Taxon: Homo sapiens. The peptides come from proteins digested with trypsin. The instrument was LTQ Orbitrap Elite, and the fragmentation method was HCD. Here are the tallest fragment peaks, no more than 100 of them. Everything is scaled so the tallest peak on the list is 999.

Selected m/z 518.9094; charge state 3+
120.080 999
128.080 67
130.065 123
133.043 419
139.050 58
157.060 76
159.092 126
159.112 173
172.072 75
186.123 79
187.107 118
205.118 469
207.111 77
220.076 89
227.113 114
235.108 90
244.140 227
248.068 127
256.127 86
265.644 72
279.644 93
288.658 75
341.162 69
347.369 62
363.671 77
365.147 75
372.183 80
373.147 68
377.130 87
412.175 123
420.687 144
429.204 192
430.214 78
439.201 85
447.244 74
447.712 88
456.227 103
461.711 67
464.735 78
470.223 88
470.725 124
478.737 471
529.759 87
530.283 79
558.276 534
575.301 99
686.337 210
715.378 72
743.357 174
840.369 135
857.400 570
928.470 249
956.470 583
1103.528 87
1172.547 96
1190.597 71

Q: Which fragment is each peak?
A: imm(F) 120.080, imm(C(cam)) 133.043, imm(W) 159.092, int(GN) 172.072, y2-H2O 187.107, y2 205.118, int(FS-CO) 207.111, int(SC[Carbamidomethyl]-CO) 220.076, b2-NH3 227.113, int(FS) 235.108, b2 244.140, int(SC[Carbamidomethyl]) 248.068, b4^2 279.644, b6-NH3^2 363.671, y3 365.147, b6^2 372.183, b7-NH3^2 420.687, b7^2 429.204, b3 430.214, b8-NH3^2 470.223, b8^2 478.737, a4 530.283, b4 558.276, b5 686.337, b6 743.357, b7-NH3 840.369, b7 857.400, a8 928.470, b8 956.470, b9 1103.528, b10-H2O 1172.547

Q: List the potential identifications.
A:
* SRWQQGNVFSC[Carbamidomethyl]SV, probability 99%

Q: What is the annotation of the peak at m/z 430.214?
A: The annotation at m/z 430.214 is b3, which stands for the first 3 residues (SRW), charge 1+.